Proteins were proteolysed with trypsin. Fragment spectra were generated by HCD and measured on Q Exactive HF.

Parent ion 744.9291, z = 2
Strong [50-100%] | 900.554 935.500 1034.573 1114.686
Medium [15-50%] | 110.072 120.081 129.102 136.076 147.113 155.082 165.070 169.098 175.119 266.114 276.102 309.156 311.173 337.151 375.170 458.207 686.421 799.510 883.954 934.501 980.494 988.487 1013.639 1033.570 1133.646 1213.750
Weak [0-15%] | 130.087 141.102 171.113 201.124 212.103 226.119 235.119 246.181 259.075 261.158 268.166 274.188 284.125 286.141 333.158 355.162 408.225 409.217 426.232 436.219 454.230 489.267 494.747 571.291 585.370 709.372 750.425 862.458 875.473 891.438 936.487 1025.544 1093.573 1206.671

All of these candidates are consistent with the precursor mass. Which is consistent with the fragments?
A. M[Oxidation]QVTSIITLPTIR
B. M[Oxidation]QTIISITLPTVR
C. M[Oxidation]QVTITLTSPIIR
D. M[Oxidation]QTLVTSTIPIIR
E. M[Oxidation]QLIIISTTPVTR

Chosen: C (M[Oxidation]QVTITLTSPIIR).

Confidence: 0.99
Fragment annotation: y1 (175.119), b2-CH4SO (212.103), b2-NH3 (259.075), b2 (276.102), internal TSP (286.141), b3-CH4SO (311.173), b3 (375.170), b4-H2O (458.207), b5-H2O (571.291), y5 (585.370), y6 (686.421), y7 (799.510), y8 (900.554), y9 (1013.639), y10 (1114.686), y11 (1213.750)